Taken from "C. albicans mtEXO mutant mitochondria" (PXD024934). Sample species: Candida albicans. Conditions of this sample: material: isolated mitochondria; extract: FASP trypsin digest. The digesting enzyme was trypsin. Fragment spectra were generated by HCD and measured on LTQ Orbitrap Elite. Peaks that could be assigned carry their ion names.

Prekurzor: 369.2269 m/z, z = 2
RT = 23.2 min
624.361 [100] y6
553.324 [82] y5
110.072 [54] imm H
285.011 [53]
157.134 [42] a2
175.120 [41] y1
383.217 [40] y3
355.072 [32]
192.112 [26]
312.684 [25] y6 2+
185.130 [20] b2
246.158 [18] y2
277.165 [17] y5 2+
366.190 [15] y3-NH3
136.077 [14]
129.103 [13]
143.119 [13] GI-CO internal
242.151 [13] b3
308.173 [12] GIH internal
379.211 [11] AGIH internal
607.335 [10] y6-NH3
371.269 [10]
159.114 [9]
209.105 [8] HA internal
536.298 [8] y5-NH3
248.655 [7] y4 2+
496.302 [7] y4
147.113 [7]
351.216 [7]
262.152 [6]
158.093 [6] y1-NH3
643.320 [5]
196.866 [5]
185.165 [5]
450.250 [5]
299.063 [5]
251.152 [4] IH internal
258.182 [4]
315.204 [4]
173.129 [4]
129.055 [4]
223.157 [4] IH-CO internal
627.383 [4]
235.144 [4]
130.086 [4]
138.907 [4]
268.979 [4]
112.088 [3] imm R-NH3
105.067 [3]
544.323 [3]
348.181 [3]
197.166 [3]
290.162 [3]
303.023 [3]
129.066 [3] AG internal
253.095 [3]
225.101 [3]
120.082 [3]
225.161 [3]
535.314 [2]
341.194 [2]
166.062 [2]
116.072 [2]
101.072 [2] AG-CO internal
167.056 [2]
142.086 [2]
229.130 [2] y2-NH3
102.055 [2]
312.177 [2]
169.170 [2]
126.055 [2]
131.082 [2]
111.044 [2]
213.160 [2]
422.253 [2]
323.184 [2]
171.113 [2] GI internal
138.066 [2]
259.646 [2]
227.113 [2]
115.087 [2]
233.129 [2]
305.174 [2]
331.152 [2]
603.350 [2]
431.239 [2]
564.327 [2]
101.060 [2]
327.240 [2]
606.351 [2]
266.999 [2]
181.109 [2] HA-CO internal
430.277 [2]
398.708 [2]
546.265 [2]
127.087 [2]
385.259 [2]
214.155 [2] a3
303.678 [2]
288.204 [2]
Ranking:
* IAGIHAR (confidence 0.99)
Mods: none
Monoisotopic mass: 736.4344 Da
Precursor mass error: +6.6 ppm
From protein: Elongation factor 3 (CEF3, P25997)
Location: 802-808
Species: Candida albicans
Observed mass: 736.439 Da